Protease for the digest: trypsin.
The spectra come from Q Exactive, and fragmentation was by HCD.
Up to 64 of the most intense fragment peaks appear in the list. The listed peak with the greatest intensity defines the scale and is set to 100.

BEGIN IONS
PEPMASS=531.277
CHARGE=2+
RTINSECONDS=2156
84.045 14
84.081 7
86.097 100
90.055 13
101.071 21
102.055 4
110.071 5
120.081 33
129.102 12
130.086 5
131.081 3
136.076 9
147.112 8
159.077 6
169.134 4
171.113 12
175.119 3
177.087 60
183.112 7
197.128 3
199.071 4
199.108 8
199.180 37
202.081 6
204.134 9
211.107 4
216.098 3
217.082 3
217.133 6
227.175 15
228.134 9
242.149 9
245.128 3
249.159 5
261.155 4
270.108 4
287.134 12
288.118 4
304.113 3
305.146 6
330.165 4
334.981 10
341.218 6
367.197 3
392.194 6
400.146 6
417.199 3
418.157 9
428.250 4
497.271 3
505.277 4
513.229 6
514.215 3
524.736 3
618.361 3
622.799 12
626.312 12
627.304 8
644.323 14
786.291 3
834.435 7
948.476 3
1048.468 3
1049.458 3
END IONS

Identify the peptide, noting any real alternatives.
IINSSEIQSA
Probability correct: 0.99
Other candidates: none

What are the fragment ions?
y1 +A (90.055), y2 +S (177.087), y3 +Q (305.146), b2 +II (227.175), b3 +N (341.218), b4 +S (428.250), b6 +SE (644.323), y2-18 (159.077), y3-18 (287.134), y3-17 (288.118), b5-18 (497.271), b6-18 (626.312), b6-17 (627.304), a2 (199.180), int SE-18 (199.071), int NS (202.081), int QS (216.098), int SE (217.082), int IN (228.134), int IQ (242.149), int SSE (304.113), int SEI (330.165), int SSEI (417.199), int NSSE (418.157), imm(E-18) (84.045), imm(L/I) (86.097), imm(Q) (101.071), imm(E) (102.055)

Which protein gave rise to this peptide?
Large ribosomal subunit protein uL4A (RPL4A, P10664), residues 289 to 298; it is shared, with other genes numbering 1.